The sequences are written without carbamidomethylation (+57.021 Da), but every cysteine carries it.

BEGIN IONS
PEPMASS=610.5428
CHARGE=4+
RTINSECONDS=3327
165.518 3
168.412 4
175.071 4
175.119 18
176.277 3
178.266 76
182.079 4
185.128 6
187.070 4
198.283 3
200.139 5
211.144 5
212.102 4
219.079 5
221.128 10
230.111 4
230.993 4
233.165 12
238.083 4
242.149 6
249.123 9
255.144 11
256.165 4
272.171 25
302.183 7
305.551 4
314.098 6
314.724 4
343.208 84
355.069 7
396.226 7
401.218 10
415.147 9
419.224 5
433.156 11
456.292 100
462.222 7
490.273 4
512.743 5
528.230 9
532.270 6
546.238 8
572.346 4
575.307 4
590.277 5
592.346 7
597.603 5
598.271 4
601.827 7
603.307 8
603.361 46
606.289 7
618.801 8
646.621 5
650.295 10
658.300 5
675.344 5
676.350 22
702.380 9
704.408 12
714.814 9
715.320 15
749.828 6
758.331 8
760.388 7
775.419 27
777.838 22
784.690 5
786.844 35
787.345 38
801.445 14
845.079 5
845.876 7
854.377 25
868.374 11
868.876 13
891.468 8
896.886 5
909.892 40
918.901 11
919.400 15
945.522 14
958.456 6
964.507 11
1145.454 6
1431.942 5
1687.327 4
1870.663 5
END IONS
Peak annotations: y4 456.292, y3 343.208, y5 603.361, b16-H2O++ 909.892, b14++ isotope 787.345, b14++ 786.844, y2 272.171, b14-H2O++ 777.838, y1 175.119, b16++ isotope 919.400, b12++ isotope 715.320, b15++ isotope 868.876, y6 704.408, y2-NH3 255.144, b16++ 918.901, b4 433.156, b15++ 868.374, b11++ 650.295, internal TF-CO 221.128, b4-H2O 415.147, b12++ 714.814, internal TF 249.123, b5-H2O 528.230, b13++ 758.331, b5 546.238, p-NH3++++ 606.289, y5++ 302.183, b3-H2O 314.098, internal IA 185.128, a2 175.071
Peptide: DSETLKPDHFEESGYTFIAPR
Confidence: very high
Other candidates: none found
Formula: C109H159N27O37; Calculated mass: 2438.1390 Da; Precursor mass error: +1.3 ppm; Backbone bonds with an ion: 12 of 20; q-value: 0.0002; Source protein: Calcium voltage-gated channel auxiliary subunit alpha2delta 1 (CACNA2D1, A0A096NS34); Position in protein: 615-635

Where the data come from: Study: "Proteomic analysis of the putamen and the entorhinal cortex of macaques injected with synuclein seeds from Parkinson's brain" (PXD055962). Sample details: organism: Papio (baboon). Proteins were cut into peptides with trypsin. Spectra were acquired by HCD fragmentation; the instrument was Orbitrap Fusion Lumos.